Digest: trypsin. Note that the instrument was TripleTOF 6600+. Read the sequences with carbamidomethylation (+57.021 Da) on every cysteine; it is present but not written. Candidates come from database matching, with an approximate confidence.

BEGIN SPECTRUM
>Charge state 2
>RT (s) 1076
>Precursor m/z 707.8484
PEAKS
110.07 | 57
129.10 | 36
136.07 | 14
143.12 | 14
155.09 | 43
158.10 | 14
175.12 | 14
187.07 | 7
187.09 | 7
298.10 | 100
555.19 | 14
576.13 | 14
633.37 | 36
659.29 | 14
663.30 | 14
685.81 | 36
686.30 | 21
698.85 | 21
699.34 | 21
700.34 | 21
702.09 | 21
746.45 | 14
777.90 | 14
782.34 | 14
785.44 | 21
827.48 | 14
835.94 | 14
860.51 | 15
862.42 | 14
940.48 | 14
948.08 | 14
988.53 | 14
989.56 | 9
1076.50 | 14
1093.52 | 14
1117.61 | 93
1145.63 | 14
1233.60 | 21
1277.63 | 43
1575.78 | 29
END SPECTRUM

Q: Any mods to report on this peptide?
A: None.

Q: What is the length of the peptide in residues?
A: It has 11 residues.

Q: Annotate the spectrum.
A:
Imm-H 110.07
y1-NH3 158.10
y1 175.12
b2 298.10
y5 633.37
precursor-H2O++ 698.85
precursor-NH3++ 699.34
y6 746.45
b6 782.34
y7 860.51
y8 989.56
b9-NH3 1076.50
b9 1093.52
y9 1117.61
y10 1277.63

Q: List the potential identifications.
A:
1. HCQENLPLTFR	0.99

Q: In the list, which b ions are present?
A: b2, b6 and b9.

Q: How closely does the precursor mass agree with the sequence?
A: Theory gives m/z 707.8484; the error is then -0.1 ppm.

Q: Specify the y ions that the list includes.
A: y1, y5, y6, y7, y8, y9 and y10.

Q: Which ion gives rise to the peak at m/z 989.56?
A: m/z 989.56 is assigned as y8, that is, the last 8 residues (ENLPLTFR), charge 1+.